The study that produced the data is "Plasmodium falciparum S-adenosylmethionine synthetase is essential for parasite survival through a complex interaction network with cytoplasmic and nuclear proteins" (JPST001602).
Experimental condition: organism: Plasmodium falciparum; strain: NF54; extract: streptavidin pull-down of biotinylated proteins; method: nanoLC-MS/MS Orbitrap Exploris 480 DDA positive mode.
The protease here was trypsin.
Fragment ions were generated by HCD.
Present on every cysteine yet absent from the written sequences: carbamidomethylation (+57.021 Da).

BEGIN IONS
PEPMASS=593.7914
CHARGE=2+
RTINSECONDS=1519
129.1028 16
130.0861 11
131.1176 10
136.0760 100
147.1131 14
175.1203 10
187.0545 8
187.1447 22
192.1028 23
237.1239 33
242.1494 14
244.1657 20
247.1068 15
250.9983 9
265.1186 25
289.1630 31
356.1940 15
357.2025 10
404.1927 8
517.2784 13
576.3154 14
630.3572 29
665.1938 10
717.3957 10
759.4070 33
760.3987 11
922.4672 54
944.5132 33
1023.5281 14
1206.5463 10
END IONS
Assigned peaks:
175.1203,y1
289.1630,y2
404.1927,y3
517.2784,y4
630.3572,y5
759.4070,y6
922.4672,y7
1023.5281,y8
265.1186,b2
247.1068,b2-H2O
237.1239,a2
136.0760,immonium Y
ID: YTYELIDNR
ID confidence: very high
Could also be: n/a
Mods: none
Chemical formula: C53H79N13O18
Theoretical neutral mass: 1185.5666 Da
Share of listed intensity explained: 58%
Precursor neutral mass: 1185.568 Da